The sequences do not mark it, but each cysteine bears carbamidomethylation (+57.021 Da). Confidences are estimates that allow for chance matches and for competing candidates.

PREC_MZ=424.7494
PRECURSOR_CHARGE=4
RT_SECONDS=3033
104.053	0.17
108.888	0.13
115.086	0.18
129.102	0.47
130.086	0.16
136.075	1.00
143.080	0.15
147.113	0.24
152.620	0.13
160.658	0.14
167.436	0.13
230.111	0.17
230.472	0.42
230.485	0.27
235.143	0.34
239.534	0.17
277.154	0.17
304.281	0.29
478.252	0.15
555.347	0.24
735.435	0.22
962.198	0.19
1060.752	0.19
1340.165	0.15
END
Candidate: KKQLSFISPPTPQPK, about even
What each peak is: b2 2+ = 129.102 | y1-NH3 = 130.086 | y1 = 147.113 | y4 2+ = 235.143 | y5-NH3 2+ = 277.154

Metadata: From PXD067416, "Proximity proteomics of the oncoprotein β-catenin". The sample is from Homo sapiens. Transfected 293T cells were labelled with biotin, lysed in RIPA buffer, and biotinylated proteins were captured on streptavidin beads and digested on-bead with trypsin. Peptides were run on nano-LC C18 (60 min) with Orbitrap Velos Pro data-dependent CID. Sample conditions: strain: HEK293T; material: cells, streptavidin pull-down of biotinylated proteins; treatment: biotin; dose: 500 µM biotin; time: 0.5 h biotin labelling; medium: DMEM with 10% fetal bovine serum. Protein digestion was performed with trypsin. Fragment spectra were generated by HCD and measured on LTQ Orbitrap Velos.